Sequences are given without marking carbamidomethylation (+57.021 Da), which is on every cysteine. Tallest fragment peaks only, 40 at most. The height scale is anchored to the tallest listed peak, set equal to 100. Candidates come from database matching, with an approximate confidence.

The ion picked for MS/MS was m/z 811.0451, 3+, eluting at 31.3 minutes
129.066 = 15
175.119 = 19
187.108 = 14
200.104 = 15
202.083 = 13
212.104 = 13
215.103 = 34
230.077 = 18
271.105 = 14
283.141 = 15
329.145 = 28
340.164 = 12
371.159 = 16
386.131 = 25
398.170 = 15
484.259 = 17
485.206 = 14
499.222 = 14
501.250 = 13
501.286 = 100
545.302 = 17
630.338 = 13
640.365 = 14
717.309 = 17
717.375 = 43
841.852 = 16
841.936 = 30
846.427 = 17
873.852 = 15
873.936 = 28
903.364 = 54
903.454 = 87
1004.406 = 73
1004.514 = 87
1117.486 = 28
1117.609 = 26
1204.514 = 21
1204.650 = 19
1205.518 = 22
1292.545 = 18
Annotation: 175.119 y1, 501.286 y4, 484.259 y4-17, 398.170 b7-17^2
Best hit: (+42.01)-ISSHGCKVDNSSLTGESEPQTR (confidence 60%)

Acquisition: The sample originates from Homo sapiens. Recorded for this sample: clinical group: histologically normal; time: adult; material: colon; extract: SDS-PAGE gel protein fractionation; method: gel fractionation, LTQ Orbitrap Elite; fraction: 06. The technique used to fragment the peptides was HCD.